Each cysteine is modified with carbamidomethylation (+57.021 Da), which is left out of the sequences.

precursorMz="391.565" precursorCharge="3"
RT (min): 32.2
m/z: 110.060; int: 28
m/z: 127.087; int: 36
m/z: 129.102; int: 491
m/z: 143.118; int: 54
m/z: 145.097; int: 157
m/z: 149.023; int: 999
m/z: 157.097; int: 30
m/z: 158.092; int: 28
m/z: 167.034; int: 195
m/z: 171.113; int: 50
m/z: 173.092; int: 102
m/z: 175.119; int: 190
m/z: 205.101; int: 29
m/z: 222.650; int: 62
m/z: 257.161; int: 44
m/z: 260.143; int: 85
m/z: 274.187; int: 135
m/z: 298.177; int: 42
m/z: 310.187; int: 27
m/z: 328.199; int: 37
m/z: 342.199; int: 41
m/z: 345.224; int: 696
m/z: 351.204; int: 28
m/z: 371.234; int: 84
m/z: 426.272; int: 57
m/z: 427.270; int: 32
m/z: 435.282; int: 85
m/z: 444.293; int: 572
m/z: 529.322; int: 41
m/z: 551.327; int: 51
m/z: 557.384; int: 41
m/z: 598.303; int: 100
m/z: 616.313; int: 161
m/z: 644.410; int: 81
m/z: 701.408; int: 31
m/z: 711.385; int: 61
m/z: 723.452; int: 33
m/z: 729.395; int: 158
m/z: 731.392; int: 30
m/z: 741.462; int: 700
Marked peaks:
175.12: y(1) +R
274.19: y(2) +V
345.22: y(3) +A
444.29: y(4) +V
222.65: y(4)(2+)
644.41: y(6) +SI
741.46: y(7) +P
371.23: y(7)(2+)
435.28: y(8)(2+) +K
551.33: y(10)(2+) +TM
173.09: b(2) +AT
616.31: b(6)
729.40: b(7) +I
158.09: y(1)-NH3
257.16: y(2)-NH3
328.20: y(3)-NH3
427.27: y(4)-NH3
723.45: y(7)-H2O
598.30: b(6)-H2O
711.39: b(7)-H2O
145.10: a(2)
143.12: int(VA-CO)
171.11: int(VA)
260.14: int(MK)
298.18: int(PSI)
426.27: int(KPSI)
Candidate: ATMKPSIVAVR 99%
Modifications: none
Theoretical neutral mass: 1171.6747 Da
Explained intensity: 65%
Bonds covered: 10 of 10
Taxon: Homo sapiens
Residues whose order the peaks leave open: none

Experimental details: This one is from Homo sapiens. Fragmented using HCD.